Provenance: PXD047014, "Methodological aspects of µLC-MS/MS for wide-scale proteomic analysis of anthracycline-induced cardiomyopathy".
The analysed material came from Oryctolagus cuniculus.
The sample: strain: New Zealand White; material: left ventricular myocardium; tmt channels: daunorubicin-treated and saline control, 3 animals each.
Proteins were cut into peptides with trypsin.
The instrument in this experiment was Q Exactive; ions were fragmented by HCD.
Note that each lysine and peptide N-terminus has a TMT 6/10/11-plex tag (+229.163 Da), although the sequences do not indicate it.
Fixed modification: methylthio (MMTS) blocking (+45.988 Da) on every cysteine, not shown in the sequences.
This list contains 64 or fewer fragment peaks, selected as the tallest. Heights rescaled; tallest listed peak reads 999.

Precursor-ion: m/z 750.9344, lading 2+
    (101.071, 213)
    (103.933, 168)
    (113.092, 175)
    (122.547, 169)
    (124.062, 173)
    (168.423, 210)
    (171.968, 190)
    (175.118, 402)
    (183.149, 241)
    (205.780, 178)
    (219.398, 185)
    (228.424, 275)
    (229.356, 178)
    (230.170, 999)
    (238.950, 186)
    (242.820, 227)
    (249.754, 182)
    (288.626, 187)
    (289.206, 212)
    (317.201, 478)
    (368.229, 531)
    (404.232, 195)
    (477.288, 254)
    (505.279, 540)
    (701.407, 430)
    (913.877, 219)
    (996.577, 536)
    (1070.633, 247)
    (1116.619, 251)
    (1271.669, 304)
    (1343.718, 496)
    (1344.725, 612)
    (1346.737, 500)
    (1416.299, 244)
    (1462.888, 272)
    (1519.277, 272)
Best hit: SSTPVLSQSPIR (very strong)
Precursor mass error: +2.1 ppm; Bonds covered: 5 of 11; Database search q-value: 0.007
Annotated peaks: {"175.118": "y1", "996.577": "y9", "317.201": "b1", "404.232": "b2", "505.279": "b3", "701.407": "b5", "368.229": "y3-NH3", "289.206": "a1", "477.288": "a3", "101.071": "imm Q", "230.170": "intact tag"}